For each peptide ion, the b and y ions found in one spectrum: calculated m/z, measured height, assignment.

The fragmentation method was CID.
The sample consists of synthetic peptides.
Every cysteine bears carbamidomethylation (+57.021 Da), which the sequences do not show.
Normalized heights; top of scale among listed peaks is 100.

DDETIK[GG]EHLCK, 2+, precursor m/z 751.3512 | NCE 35
231.061	9	b_2
307.143	20	y_2
343.668	1	y_5^2+
360.104	6	b_3
408.690	2	b_6^2+
420.228	17	y_3
461.151	12	b_4
464.737	3	y_6^2+
473.212	33	b_7^2+
521.279	9	y_7^2+
541.741	3	b_8^2+
557.286	29	y_4
571.803	39	y_8^2+
574.235	6	b_5
598.283	3	b_9^2+
636.324	51	y_9^2+
678.298	11	b_10^2+
686.329	56	y_5
693.838	100	y_10^2+
816.373	9	b_6
928.467	58	y_6
945.416	5	b_7
1041.551	17	y_7
1082.475	13	b_8
1142.599	3	y_8
1195.559	19	b_9
1355.590	10	b_10

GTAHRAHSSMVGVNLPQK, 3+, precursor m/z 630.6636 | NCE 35
243.158	1	y_4^2+
275.171	2	y_2
366.188	20	b_7^2+
367.172	4	b_4
372.224	29	y_3
378.224	2	y_7^2+
409.704	10	b_8^2+
427.758	2	y_8^2+
453.220	16	b_9^2+
485.308	9	y_4
493.279	2	y_9^2+
518.741	58	b_10^2+
523.274	5	b_5
536.795	4	y_10^2+
568.275	51	b_11^2+
580.311	3	y_11^2+
594.311	11	b_6
596.786	38	b_12^2+
599.351	24	y_5
646.320	15	b_13^2+
648.840	6	y_12^2+
684.359	3	y_13^2+
698.420	15	y_6
703.341	34	b_14^2+
731.370	13	b_7
755.441	100	y_7
759.883	53	b_15^2+
762.409	14	y_14^2+
808.410	6	b_16^2+
818.402	3	b_8
830.939	16	y_15^2+
854.509	45	y_8
866.457	12	y_16^2+
872.439	25	b_17^2+
985.550	13	y_9
1036.474	3	b_10
1072.582	11	y_10
1135.542	1	b_11
1159.614	9	y_11

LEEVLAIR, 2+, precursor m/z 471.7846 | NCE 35
175.119	6	y_1
243.134	46	b_2
288.203	10	y_2
359.240	22	y_3
372.177	15	b_3
415.243	2	y_7^2+
571.393	22	y_5
584.329	11	b_5
655.366	6	b_6
700.435	100	y_6
768.450	4	b_7
829.478	6	y_7

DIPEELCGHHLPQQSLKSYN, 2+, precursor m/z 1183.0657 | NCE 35
383.156	1	y_3
511.251	6	y_4
584.256	1	b_5
594.759	1	b_10^2+
624.335	4	y_5
651.301	2	b_11^2+
697.340	3	b_6
711.367	5	y_6
726.373	2	y_12^2+
754.884	3	y_13^2+
763.856	4	b_13^2+
827.886	7	b_14^2+
834.899	3	y_14^2+
839.426	4	y_7
857.371	4	b_7
871.402	3	b_15^2+
891.441	9	y_15^2+
914.392	7	b_8
927.944	13	b_16^2+
955.963	8	y_16^2+
967.484	1	y_8
991.991	33	b_17^2+
1020.484	2	y_17^2+
1035.507	10	b_18^2+
1051.451	38	b_9
1064.537	72	y_9
1069.010	86	y_18^2+
1117.039	83	b_19^2+
1125.552	69	y_19^2+
1188.510	17	b_10
1301.594	100	b_11
1314.680	10	y_11
1398.647	2	b_12
1451.739	3	y_12
1508.760	8	y_13
1526.706	6	b_13
1654.764	12	b_14
1668.791	5	y_14
1741.796	2	b_15
1781.875	2	y_15
1854.880	8	b_16